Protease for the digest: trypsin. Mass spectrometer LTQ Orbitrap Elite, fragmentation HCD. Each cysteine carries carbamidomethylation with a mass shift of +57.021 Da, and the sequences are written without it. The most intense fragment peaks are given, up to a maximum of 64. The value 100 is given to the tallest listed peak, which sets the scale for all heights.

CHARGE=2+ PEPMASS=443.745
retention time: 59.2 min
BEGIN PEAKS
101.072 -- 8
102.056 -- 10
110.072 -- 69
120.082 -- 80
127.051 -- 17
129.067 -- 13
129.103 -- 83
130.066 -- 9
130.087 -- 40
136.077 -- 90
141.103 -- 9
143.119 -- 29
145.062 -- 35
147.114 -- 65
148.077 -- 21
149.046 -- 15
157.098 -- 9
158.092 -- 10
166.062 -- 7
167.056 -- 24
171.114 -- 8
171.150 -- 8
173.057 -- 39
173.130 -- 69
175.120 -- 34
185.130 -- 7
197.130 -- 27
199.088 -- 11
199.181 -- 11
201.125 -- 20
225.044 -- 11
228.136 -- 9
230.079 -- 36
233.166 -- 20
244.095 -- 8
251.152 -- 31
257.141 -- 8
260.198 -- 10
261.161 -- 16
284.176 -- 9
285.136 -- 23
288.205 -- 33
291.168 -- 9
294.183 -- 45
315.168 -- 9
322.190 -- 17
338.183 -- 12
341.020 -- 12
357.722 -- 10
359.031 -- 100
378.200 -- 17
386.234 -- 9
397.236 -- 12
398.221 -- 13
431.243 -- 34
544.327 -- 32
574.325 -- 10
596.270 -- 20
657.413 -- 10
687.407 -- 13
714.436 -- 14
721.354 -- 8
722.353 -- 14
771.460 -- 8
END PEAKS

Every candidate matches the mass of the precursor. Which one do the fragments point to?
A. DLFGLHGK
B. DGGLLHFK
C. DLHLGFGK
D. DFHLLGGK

(B)

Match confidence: 99%
Peak annotations: y1 147.114 | y2 294.183 | y3 431.243 | y4 544.327 | y5 657.413 | y6 714.436 | y6++ 357.722 | y7 771.460 | y7++ 386.234 | b2 173.057 | b3 230.079 | y1-H2O 129.103 | y1-NH3 130.087 | a2 145.062 | internal-GGL 228.136 | internal-LHF 398.221 | immonium H 110.072 | immonium F 120.082